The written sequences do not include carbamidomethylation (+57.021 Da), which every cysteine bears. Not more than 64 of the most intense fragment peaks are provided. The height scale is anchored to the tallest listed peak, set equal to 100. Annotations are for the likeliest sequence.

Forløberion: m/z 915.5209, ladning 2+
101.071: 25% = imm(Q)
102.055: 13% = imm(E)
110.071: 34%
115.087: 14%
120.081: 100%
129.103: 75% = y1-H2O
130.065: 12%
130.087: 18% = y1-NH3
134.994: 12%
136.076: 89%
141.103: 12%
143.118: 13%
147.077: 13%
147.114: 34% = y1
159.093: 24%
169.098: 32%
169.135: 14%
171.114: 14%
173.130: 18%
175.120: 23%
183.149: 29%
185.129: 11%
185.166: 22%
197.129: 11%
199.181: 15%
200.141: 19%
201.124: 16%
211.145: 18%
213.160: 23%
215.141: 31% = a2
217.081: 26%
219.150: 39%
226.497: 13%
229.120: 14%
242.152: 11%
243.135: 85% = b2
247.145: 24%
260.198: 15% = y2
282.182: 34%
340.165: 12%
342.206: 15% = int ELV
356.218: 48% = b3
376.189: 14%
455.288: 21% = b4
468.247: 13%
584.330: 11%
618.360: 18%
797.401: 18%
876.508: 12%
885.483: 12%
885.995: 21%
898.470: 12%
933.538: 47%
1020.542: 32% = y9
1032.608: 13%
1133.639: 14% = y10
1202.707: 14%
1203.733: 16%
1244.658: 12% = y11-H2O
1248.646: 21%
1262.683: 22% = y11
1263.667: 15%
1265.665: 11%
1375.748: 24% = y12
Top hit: IELVLELSDSVLQMIK (prob. 99%)
Formula: C82H144N18O26S; Monoisotopic mass: 1829.0220 Da; Bonds covered: 8 of 15; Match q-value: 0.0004; Source protein: mRNA-binding protein PUF3 (PUF3, Q07807); Measured neutral mass: 1829.027 Da

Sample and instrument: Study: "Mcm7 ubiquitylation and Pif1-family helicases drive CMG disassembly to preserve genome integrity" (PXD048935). The material is from Saccharomyces cerevisiae. Recorded for this sample: strain: W303 background; material: cell extract immunoprecipitate; time: mid S-phase; extract: IgG immunoprecipitation, gel lane cut into 40 slices. The enzyme used for digestion was trypsin. Source instrument: Orbitrap Exploris 480.